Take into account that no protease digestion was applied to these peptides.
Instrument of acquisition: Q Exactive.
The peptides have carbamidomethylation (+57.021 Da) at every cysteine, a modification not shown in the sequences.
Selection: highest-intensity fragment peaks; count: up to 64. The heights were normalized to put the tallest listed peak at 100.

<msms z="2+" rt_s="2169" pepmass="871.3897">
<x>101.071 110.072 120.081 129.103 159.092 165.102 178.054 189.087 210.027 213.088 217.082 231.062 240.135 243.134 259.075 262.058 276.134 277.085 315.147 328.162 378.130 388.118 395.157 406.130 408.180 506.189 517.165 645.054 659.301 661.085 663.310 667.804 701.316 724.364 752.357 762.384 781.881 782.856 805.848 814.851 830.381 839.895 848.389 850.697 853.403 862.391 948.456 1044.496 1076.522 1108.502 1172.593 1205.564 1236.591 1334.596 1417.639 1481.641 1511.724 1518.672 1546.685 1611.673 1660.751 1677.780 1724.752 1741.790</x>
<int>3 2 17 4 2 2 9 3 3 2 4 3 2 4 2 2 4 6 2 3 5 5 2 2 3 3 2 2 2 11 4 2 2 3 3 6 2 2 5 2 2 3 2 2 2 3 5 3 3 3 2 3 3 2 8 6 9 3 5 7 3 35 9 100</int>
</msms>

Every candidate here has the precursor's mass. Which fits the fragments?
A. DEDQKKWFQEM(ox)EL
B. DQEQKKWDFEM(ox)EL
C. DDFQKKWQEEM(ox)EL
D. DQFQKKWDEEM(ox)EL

Chosen: C (DDFQKKWQEEM(ox)EL).

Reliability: secure
Peak identities: 101.071: Q immonium; 120.081: F immonium; 159.092: W immonium; 231.062: b2; 243.134: y2-H2O; 378.130: b3; 388.118: internal EEM(ox)-H2O; 406.130: internal EEM(ox); 408.180: y3; 506.189: b4; 659.301: b10-NH3++; 667.804: b10++; 762.384: b6; 805.848: b12++; 862.391: p-H2O++; 948.456: b7; 1044.496: y8-CH4SO; 1076.522: b8; 1108.502: y8; 1172.593: y9-CH4SO; 1205.564: b9; 1236.591: y9; 1334.596: b10; 1417.639: b11-CH4SO; 1481.641: b11; 1511.724: y11; 1546.685: b12-CH4SO; 1741.790: p